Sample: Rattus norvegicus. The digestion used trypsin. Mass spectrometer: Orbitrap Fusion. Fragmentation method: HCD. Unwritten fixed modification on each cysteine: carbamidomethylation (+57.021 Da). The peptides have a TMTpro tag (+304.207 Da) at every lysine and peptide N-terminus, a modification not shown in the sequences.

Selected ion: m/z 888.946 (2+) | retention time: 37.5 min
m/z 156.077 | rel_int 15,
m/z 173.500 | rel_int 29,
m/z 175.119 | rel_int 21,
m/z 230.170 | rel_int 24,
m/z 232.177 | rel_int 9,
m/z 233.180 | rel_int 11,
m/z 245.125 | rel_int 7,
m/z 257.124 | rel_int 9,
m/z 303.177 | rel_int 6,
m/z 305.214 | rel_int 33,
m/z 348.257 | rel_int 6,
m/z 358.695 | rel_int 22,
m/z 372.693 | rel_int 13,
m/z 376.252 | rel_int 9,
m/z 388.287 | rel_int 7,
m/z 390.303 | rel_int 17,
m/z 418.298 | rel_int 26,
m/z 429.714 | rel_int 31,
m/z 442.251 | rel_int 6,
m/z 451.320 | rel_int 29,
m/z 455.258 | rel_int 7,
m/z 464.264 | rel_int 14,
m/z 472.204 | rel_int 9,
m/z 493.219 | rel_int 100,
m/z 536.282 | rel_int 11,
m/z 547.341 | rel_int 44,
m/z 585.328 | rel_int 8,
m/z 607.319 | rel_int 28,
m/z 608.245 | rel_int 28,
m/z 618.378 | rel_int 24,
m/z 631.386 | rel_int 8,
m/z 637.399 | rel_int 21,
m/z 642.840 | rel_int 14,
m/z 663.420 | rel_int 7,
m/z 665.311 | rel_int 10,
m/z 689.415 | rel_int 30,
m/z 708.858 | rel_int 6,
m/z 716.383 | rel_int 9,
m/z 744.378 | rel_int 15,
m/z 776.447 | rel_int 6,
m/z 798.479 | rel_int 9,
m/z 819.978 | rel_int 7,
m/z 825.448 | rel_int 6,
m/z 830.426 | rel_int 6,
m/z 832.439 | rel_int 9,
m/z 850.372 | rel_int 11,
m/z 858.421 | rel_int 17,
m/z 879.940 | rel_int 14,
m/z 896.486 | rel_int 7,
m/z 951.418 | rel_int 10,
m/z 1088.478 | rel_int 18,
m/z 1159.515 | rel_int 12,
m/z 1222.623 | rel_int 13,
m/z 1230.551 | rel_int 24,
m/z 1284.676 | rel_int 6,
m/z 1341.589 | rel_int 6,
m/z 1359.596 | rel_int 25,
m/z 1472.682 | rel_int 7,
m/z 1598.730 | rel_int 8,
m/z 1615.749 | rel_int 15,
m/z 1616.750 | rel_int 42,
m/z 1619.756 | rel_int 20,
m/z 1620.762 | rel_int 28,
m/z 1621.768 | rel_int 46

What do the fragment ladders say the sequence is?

The precursor ion at m/z 888.946 carries charge 2+, so its neutral mass is 1775.877 Da.

y series, read from the C-terminus, beginning at water plus a proton (19.018):
y1 175.119: +156.101 = R
y? 493.219: +318.100 = a gap, not read here
y? 608.245: +115.026 = D
y? 850.372: +242.127 = a gap that fits E + L/I (order open)
y? 951.418: +101.046 = T
y? 1088.478: +137.060 = H
y? 1159.515: +71.037 = A
y? 1230.551: +71.036 = A
y? 1359.596: +129.045 = E
Remaining mass between the last y ion and MH+: 417.29 = L/I with the terminal +304.21

The b series is read from the N-terminus and starts from a proton (1.007):
b1 418.298: +417.291 = L/I with the terminal +304.21
b2 547.341: +129.043 = E
b3 618.378: +71.037 = A
b4 689.415: +71.037 = A
b? 1284.676: +595.261 = a gap, not read here

Partial sequence: LEAAHT(242.127 Da)D(318.100 Da)R. Any L could be I.

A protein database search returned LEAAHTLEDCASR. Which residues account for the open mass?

LE accounts for the 242.127 gap (calc. 242.127).
C[Carbamidomethyl]AS accounts for the 318.100 gap (calc. 318.100).
The peptide's calculated mass is 1775.880 Da.

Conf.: confident, 99%
Peak identities: 493.219 y4, 547.341 b2, 305.214 intact tag, 689.415 b4, 608.245 y5, 418.298 b1, 1359.596 y12, 1230.551 y11, 618.378 b3, 175.119 y1, 1088.478 y9, 390.303 a1, 464.264 b6^2+, 642.840 b9^2+, 879.940 precursor-H2O^2+, 1159.515 y10, 850.372 y7, 951.418 y8, 585.328 b8^2+, 455.258 b6-H2O^2+, 245.125 y2-NH3, 1284.676 b9, 1341.589 y12-H2O